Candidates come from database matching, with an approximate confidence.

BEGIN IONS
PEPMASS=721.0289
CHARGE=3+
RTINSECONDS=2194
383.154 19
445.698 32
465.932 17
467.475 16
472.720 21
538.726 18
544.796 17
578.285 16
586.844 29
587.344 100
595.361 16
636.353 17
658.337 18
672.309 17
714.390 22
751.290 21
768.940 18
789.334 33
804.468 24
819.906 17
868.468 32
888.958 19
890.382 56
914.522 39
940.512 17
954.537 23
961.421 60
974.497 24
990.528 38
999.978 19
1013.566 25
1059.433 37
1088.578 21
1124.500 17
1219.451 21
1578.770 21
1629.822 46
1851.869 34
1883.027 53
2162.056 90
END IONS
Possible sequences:
1. FKTSGLGIADPIATN(+0.98)DTPEGR (75%)
2. another sequence or form (25%)
Annotation:
445.698: y8++
636.353: b13++
789.334: y7+
804.468: b8+
890.382: y8+
961.421: y9+
990.528: b10+

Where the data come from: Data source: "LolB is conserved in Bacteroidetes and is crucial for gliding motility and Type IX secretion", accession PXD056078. The sample is from Flavobacterium johnsoniae. Outer membrane fractions of Flavobacterium johnsoniae wild type and lolA1 or lolB1 deletion strains grown in rich CYE medium were compared by label-free proteomics. The aim was to see which outer membrane proteins and lipoproteins, especially gliding and Type IX secretion components, depend on LolA1 and LolB1. The digest was prepared with trypsin. Tandem mass spectra were obtained on timsTOF Pro.